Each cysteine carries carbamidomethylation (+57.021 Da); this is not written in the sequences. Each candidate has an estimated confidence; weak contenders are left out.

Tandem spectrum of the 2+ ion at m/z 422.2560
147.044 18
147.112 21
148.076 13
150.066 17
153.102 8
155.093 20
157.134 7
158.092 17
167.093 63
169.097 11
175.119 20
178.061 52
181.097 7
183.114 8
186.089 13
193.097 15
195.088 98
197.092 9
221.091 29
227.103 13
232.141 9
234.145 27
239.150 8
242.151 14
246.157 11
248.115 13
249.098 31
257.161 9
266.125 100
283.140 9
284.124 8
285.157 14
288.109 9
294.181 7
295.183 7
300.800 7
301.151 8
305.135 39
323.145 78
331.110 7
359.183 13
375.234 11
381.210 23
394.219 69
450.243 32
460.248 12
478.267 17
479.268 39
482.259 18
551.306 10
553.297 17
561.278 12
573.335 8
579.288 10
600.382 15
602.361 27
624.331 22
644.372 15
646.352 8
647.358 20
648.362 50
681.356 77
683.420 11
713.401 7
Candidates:
  LQQVISR, 0.75
Ions assigned:
175.12 → y1
375.23 → y3
602.36 → y5
242.15 → b2
158.09 → y1-NH3
713.40 → y6-NH3
Probable co-eluting peptide: YGAATFSK (2+), giving y1 147.11, b2 221.09, y2 234.15, y3 381.21, y4 482.26, y5 553.30, y6 624.33, y7 681.36

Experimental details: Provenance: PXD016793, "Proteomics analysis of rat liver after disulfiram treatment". Species sampled: Rattus norvegicus. The sample: strain: Sprague-Dawley; material: liver; treatment: disulfiram; dose: 100 mg/kg body weight; medium: standard diet; time: 12 weeks. Protein digestion was performed with trypsin. Fragment spectra were generated by HCD and measured on Q Exactive.